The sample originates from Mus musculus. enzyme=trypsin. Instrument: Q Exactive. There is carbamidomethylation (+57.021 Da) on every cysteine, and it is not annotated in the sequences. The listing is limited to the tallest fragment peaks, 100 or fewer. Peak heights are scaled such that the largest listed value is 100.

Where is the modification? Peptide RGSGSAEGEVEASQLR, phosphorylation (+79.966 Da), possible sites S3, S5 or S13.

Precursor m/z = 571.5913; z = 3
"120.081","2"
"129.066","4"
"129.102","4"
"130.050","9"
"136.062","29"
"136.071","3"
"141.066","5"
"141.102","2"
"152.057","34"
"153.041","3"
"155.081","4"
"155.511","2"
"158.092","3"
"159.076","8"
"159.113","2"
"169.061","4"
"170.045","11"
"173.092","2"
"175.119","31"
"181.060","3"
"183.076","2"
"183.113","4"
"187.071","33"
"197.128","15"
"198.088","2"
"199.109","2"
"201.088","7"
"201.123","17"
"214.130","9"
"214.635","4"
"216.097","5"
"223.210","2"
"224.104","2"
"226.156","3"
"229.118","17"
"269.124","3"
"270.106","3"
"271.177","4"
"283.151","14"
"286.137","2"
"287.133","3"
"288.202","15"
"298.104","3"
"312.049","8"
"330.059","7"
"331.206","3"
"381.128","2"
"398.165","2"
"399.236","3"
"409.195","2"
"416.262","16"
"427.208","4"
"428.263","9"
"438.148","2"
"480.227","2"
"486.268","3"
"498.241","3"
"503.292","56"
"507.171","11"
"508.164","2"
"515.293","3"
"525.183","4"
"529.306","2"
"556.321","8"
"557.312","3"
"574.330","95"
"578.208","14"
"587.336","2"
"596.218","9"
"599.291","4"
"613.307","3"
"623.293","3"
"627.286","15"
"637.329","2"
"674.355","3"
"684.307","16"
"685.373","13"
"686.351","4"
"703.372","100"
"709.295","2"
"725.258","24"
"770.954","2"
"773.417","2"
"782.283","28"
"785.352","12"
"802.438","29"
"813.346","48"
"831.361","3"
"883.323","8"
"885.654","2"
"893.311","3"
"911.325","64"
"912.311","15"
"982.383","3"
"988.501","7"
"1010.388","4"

The modification is placed on S3, which gives RGS[+79.9663]GSAEGEVEASQLR. Fits S3, not S5: b3 at 381.128 and b4 at 438.148. The ions y5 at 574.330, y6 at 703.372 and b9 at 911.325 fit S3 and not S13.

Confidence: 0.99
Ion assignments:
SA-H2O internal 141.07
y1-NH3 158.09
SA internal 159.08
EG-H2O internal 169.06
AE-CO internal 173.09
y1 175.12
AE-H2O internal 183.08
EG internal 187.07
SQ-H2O internal 198.09
AE internal 201.09
EV-CO internal 201.12
b2 214.13
SQ internal 216.10
EV internal 229.12
ASQ-H2O internal 269.12
y2-NH3 271.18
b3-H3PO4 283.15
GEV internal 286.14
ASQ internal 287.13
y2 288.20
b3 381.13
y3-NH3 399.24
y3 416.26
b5-H3PO4 427.21
b4 438.15
y4-NH3 486.27
b6-H3PO4 498.24
y4 503.29
b5-H2O 507.17
b5 525.18
y5-H2O 556.32
y5 574.33
b6-H2O 578.21
b6 596.22
b7-H3PO4 627.29
b8-H3PO4 684.31
y6-NH3 686.35
y6 703.37
b7 725.26
b8 782.28
y7 802.44
b9-H3PO4 813.35
a9 883.32
b9-H2O 893.31
b9 911.33
y9 988.50
b10 1010.39